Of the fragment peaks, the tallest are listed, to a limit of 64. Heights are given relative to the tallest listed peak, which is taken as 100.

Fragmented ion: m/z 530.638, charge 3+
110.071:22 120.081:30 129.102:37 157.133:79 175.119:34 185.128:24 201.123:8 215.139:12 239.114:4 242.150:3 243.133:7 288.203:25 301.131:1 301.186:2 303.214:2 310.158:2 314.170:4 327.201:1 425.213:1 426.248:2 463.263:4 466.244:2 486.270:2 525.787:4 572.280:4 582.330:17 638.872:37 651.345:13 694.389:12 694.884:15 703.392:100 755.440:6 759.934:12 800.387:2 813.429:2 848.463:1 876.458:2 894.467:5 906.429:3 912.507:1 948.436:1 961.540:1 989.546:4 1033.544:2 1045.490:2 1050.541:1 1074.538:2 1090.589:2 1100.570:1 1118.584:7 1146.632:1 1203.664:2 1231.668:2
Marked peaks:
mz,ion
175.12,y1 +R
288.20,y2 +L
651.35,y5 +FSE
894.47,y7 +KD
525.79,y8^2 +R
582.33,y9^2 +L
638.87,y10^2 +I
426.25,y10^3
703.39,y11^2 +E
759.93,y12^2 +L
185.13,b2 +AL
314.17,b3 +E
486.27,y4-H2O
876.46,y7-H2O
1033.54,y8-NH3
1146.63,y9-NH3
694.39,y11-H2O^2
694.88,y11-NH3^2
157.13,a2
215.14,internal-LE-CO
243.13,internal-LE
120.08,F immonium
Leading candidate: ALEILRKDFSELR 99%
Chemical formula: C71H120N20O21; Intensity explained: 77%; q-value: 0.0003; Source protein: Protein FAM50A (FAM50A, Q14320); Residues: 230-242; Observed mass: 1588.892 Da; Stretches of unproven order: K7-D8, F9-E11

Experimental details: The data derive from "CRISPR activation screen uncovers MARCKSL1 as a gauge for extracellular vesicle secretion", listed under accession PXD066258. The sample analysed here came from Homo sapiens. Proteins were cut into peptides with trypsin. Ions fragmented via HCD.